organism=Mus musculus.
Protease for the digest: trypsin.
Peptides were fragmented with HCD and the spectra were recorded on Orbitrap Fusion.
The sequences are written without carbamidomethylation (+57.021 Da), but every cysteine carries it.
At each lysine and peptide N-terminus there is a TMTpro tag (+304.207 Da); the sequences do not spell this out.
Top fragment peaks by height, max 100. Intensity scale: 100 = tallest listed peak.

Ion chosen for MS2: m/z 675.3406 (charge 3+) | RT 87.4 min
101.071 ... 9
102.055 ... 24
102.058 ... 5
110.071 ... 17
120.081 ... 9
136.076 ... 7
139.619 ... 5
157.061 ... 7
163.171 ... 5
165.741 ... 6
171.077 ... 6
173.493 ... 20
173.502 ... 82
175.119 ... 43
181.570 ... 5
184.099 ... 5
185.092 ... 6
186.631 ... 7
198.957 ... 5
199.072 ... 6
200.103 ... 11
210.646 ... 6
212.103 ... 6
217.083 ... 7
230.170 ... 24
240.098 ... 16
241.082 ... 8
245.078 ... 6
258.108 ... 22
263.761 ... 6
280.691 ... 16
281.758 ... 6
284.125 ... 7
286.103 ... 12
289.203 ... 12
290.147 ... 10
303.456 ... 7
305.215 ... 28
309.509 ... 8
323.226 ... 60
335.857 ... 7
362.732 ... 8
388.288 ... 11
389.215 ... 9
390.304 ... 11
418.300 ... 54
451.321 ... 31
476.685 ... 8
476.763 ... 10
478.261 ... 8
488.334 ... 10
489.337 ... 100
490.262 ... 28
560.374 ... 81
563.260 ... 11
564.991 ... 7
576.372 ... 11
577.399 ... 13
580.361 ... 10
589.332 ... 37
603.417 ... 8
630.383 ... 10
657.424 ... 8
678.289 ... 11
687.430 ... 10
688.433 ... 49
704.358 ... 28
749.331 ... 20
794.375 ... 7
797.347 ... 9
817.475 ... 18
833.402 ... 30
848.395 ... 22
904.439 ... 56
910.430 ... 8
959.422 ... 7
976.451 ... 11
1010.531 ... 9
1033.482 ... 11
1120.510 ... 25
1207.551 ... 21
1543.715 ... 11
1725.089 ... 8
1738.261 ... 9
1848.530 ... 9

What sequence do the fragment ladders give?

The uncharged mass of the precursor at m/z 675.3406 (3+) is 2023.000 Da.

We read the y series from the C-terminus, starting from water plus a proton (19.018):
y1 175.119: +156.101 = R
y2 290.147: +115.028 = D
y3 389.215: +99.068 = V
y4 490.262: +101.047 = T
y5 589.332: +99.070 = V
y6 704.358: +115.026 = D
y7 833.402: +129.044 = E
y8 904.439: +71.037 = A
y9 1033.482: +129.043 = E
y10 1120.510: +87.028 = S
y11 1207.551: +87.041 = S
Last y -> MH+ (whole peptide): 816.46 = an open gap

b-ion ladder, read starting at the N-terminus, from a single proton (1.007):
b1 418.300: +417.293 = L/I with the terminal +304.21
b2 489.337: +71.037 = A
b3 560.374: +71.037 = A
b4 688.433: +128.059 = Q
b5 817.475: +129.042 = E

The peptide in the match is LAAQESSEAEDVTVDR, at 2023.003 Da by calculation. Note that the steps do not separate L from I.

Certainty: firm
Peak annotations: imm Q at 101.071 | imm E at 102.055 | y1 at 175.119 | internal ES-H2O at 199.072 | internal AQ at 200.103 | internal ES at 217.083 | internal QE-H2O at 240.098 | internal ED at 245.078 | internal QE at 258.108 | y2 at 290.147 | whole tag at 305.215 | y3 at 389.215 | a1 at 390.304 | b1 at 418.300 | b2 at 489.337 | y4 at 490.262 | b3 at 560.374 | y5 at 589.332 | b4 at 688.433 | y6 at 704.358 | b5 at 817.475 | y7 at 833.402 | y8 at 904.439 | y9 at 1033.482 | y10 at 1120.510 | y11 at 1207.551